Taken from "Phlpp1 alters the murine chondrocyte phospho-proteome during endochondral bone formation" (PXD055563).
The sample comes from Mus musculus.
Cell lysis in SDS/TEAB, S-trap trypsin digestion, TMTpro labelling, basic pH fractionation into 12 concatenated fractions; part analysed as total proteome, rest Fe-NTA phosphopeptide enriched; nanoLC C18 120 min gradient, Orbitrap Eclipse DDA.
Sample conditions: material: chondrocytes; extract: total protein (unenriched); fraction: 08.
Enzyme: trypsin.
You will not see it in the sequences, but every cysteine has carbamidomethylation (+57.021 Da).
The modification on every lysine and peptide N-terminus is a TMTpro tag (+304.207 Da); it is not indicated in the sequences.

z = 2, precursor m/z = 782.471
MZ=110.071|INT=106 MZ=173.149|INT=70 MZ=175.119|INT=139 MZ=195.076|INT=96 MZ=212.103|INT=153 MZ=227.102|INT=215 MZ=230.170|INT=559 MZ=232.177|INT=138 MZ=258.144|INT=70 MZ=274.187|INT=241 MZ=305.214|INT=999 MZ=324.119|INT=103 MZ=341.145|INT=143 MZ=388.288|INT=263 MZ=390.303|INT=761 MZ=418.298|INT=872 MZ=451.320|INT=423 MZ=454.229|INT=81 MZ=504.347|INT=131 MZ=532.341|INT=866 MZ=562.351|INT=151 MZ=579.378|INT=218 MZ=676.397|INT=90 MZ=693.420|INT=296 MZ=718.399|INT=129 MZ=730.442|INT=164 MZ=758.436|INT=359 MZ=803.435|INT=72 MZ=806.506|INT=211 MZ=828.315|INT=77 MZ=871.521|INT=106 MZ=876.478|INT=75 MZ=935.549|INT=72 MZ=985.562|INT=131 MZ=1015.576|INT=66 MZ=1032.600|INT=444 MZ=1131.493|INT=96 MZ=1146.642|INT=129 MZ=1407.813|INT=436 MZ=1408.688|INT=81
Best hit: INPELNQK
Probability: 99%
Runners-up: none close
Modified residues: only the fixed ones
Calculated monoisotopic mass: 1562.9277 Da
Share of listed intensity explained: 72%
Measured neutral mass: 1562.927 Da
Stretches of unproven order: none
Annotated peaks:
- internal NP, 212.103
- internal PE, 227.102
- cleaved tag, 305.214
- internal NPE, 341.145
- a1, 390.303
- b1, 418.298
- y1, 451.320
- internal NPEL, 454.229
- a2, 504.347
- b2, 532.341
- y2-NH3, 562.351
- y2, 579.378
- y3-NH3, 676.397
- y3, 693.420
- a4, 730.442
- b4, 758.436
- y4, 806.506
- b5, 871.521
- y5, 935.549
- b6, 985.562
- y6-NH3, 1015.576
- y6, 1032.600
- y7, 1146.642